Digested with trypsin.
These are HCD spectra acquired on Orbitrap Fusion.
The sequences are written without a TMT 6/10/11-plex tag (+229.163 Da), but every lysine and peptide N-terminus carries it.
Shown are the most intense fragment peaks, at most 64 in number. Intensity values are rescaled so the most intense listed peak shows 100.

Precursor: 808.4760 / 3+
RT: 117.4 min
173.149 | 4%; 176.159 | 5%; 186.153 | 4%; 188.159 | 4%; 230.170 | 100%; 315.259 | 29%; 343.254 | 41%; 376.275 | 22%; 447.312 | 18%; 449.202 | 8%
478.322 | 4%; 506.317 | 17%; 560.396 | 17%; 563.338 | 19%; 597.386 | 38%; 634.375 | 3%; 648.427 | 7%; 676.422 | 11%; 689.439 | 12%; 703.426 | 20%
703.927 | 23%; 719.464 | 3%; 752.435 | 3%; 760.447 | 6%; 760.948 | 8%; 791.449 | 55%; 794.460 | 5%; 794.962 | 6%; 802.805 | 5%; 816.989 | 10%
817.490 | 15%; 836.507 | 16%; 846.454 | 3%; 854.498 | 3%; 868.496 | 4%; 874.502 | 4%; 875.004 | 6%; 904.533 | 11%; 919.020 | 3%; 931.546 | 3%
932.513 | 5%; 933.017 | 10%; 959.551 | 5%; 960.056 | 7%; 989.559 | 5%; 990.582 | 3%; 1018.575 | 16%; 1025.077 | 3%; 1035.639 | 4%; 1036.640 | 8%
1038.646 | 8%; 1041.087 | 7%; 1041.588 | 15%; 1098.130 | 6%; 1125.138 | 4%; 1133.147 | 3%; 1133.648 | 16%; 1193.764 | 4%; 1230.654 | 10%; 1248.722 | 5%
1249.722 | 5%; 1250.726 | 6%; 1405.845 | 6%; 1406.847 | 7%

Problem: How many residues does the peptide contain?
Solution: 15 residues in total.

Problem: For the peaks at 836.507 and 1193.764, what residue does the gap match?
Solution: The spacing comes out at 357.257. That corresponds to lysine (K) with a TMT 6/10/11-plex tag, residue mass 357.258.

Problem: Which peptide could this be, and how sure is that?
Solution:
1. IYGIDINPDKFELAK, very strong

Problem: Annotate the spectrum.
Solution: tag ion = 230.17 | b_5 = 791.45 | b_1 = 343.25 | y_6 2+ = 597.39 | a_1 = 315.26 | y_8 2+ M+1 = 703.93 | y_1 = 376.28 | y_8 2+ = 703.43 | b_3 = 563.34 | y_2 = 447.31 | y_3 = 560.40 | b_2 = 506.32 | b_7 = 1018.58 | y_5 = 836.51 | y_14 2+ M+1 = 1041.59 | y_10 2+ M+1 = 817.49 | y_4 = 689.44 | b_4 = 676.42 | b_6 = 904.53 | y_10 2+ = 816.99 | b_12 2+ M+1 = 933.02 | b_9 = 1230.65 | y_9 2+ M+1 = 760.95 | internal YGID = 449.20 | y_13 2+ M+1 = 960.06 | a_4 = 648.43 | y_14 2+ = 1041.09 | y_8 M+1 = 1406.85 | y_9 2+ = 760.45 | y_11 2+ M+1 = 875.00 | y_8 = 1405.85 | b_10 2+ M+1 = 794.96 | b_10 2+ = 794.46 | y_13 2+ = 959.55 | b_12 2+ = 932.51 | precursor-NH3 3+ = 802.81 | a_2 = 478.32 | y_6 = 1193.76 | y_11 2+ = 874.50 | internal KFE = 634.38 | internal PDKFE = 846.45 | a_7 = 990.58

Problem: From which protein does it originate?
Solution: Alcohol dehydrogenase class-3 (Fdh, P46415), residues 222 to 236.

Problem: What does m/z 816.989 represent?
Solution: That's y_10 2+ at m/z 816.989, in other words the last 10 residues (INPDKFELAK), charge 2+.

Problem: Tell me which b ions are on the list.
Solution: b1, b2, b3, b4, b5, b6, b7, b9, b10 and b12.